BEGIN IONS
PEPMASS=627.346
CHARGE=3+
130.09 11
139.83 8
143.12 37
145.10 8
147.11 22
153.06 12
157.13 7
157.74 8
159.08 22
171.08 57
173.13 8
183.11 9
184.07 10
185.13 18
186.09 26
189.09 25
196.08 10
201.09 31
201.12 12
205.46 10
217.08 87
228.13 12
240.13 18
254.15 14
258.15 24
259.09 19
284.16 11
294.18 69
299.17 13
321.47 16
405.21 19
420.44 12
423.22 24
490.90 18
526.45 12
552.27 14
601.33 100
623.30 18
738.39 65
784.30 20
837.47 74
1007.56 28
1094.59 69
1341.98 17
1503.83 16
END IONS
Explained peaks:
| m/z | ion |
|---|---|
| 601.33 | y5 |
| 738.39 | y6 |
| 837.47 | y7 |
| 1007.56 | y9 |
| 1094.59 | y10 |
| 159.08 | b2 |
| 254.15 | b3-H2O |
| 228.13 | GIG internal |
| 240.13 | IGS-H2O internal |
| 258.15 | IGS internal |
Call: TGIGSGLSLSGIVHPELSR (fairly confident)
Calculated mass: 1879.0163 Da; Matched intensity: 37%; Backbone bonds with an ion: 6 of 18; Protein: Very long-chain specific acyl-CoA dehydrogenase, mitochondrial (Acadvl, P50544); Residues: 514-532; Residues whose order the peaks leave open: T1-G2, I3-L9, G11-I12, P15-R19

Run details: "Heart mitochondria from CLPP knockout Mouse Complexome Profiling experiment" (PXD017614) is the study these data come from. Taxonomy: Mus musculus. Recorded for this sample: material: heart mitochondria; extract: digitonin, BN-PAGE gel slices. The proteins were cleaved with trypsin. The data come from Q Exactive. Charge deconvolution was applied to those fragments whose charge was readable.